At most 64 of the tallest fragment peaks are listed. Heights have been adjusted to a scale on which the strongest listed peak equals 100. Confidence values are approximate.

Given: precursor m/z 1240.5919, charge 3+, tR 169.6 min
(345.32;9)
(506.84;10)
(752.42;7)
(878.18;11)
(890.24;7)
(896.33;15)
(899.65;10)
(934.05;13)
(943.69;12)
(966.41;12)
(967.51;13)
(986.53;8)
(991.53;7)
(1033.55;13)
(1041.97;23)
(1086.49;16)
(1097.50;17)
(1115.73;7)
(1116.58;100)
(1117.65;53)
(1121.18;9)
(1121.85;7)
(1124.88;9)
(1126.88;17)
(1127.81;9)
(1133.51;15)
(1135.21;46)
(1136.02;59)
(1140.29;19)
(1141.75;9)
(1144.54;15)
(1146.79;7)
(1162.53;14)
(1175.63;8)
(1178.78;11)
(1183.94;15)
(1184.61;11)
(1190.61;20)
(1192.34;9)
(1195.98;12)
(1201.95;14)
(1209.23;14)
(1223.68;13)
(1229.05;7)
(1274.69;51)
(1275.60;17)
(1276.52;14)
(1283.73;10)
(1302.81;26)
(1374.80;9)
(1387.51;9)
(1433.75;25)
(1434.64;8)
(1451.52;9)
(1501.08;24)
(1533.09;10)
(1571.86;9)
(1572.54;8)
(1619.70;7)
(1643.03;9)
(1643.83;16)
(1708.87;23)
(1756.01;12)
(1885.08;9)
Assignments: 752.42 b5, 899.65 b6, 986.53 b17(2+), 1116.58 y11, 1117.65 y11 isotope, 1135.21 b20-H2O(2+), 1144.54 b20(2+), 1201.95 b21(2+), 1274.69 b10, 1275.60 b10 isotope, 1302.81 b23(2+), 1433.75 y14, 1434.64 y14 isotope, 1451.52 b26(2+), 1501.08 b27(2+), 1571.86 b13, 1619.70 y16, 1643.03 b14 or b30-H2O(2+), 1756.01 b15, 1885.08 b16
Putative peptide: [TMT6plex]-YNSGTFGGNFPSLALESESVDAMPAEVSSQLTAN [90%]
Modified residues: a TMT 6/10/11-plex tag on the N-terminus | Formula: C158[13C]4H248N39[15N]O58S | Cleavages seen: 13 of 33 | Taxon: Paratrimastix pyriformis | Stretches of unproven order: Y1-T5, G7-F10, P11-L13, A14-L15, S19-V20, A22-M23, P24-E26, S28-N34

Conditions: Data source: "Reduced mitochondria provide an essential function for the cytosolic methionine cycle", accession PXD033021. The sample analysed here came from Paratrimastix pyriformis. Digestion protease: trypsin. How were the spectra acquired? On Orbitrap Fusion, using CID. Fragment m/z values are accurate only to about 0.5.